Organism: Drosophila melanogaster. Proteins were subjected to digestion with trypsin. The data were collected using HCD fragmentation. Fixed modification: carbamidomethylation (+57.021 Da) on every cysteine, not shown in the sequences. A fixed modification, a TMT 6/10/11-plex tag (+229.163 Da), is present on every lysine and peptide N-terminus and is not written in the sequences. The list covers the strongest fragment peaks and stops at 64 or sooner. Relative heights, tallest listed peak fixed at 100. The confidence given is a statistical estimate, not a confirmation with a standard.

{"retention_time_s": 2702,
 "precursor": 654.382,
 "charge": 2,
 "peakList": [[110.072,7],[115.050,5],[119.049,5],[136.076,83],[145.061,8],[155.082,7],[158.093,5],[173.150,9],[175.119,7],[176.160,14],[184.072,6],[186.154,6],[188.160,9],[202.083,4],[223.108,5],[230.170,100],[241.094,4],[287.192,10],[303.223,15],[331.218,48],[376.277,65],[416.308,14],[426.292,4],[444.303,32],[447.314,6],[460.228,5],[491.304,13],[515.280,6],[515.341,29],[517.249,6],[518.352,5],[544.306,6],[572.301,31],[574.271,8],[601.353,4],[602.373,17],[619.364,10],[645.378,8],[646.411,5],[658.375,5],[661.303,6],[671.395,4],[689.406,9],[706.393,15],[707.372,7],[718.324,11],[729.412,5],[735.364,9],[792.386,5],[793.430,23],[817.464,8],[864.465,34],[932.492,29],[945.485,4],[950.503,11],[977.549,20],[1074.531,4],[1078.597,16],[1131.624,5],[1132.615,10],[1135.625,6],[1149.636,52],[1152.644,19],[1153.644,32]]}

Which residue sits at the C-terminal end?
K (lysine).

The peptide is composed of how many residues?
8 residues long.

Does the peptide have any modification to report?
Yes, record deamidation on N7.

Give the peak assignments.
376.277 (y1); 491.304 (y2); 619.364 (y3); 706.393 (y4); 793.430 (y5); 864.465 (y6); 977.549 (y7); 331.218 (b1); 444.303 (b2); 515.341 (b3); 602.373 (b4); 689.406 (b5); 817.464 (b6); 932.492 (b7); 601.353 (y3-H2O); 426.292 (b2-H2O); 671.395 (b5-H2O); 303.223 (a1); 416.308 (a2); 645.378 (precursor-H2O++); 230.170 (whole tag)

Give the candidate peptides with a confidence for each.
* TIASSQN[+0.9840]K [99%]

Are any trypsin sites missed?
No, none.

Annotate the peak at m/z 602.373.
m/z 602.373 is identified as b4, representing the first 4 residues (TIAS), charge 1+.